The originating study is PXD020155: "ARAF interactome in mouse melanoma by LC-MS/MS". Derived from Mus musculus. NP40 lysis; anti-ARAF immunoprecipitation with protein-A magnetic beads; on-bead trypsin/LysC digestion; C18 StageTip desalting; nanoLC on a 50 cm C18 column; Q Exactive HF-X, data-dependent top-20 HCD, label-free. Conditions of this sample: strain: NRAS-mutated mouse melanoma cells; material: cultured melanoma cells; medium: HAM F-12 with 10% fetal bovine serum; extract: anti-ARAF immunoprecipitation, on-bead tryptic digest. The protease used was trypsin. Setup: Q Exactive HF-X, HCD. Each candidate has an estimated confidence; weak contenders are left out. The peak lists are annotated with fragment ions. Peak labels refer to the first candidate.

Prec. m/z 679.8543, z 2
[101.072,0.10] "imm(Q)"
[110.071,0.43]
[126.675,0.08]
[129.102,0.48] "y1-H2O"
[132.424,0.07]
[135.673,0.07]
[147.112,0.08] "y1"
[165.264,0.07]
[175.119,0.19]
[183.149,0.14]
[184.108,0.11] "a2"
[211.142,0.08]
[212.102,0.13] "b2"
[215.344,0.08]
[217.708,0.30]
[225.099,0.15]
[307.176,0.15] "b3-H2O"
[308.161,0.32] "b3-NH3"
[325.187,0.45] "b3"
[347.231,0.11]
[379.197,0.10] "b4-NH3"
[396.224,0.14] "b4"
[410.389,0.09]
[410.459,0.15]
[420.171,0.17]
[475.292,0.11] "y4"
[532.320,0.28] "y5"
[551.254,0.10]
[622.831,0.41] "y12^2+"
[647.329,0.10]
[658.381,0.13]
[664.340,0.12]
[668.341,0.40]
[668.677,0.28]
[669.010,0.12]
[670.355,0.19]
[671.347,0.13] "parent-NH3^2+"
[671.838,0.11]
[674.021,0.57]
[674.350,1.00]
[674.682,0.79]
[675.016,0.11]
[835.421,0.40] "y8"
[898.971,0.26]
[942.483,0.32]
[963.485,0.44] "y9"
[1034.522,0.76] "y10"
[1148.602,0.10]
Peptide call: NPIAQSTDGARTK
Reliability: 0.99
Calculated mass: 1357.6950 Da
Precursor error: -0.7 ppm
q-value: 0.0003
From protein: F-box/SPRY domain-containing protein 1 (Fbxo45, Q8K3B1)
Organism: Mus musculus
Precursor neutral mass: 1357.694 Da
Order taken from the database: S6-D8, A10-T12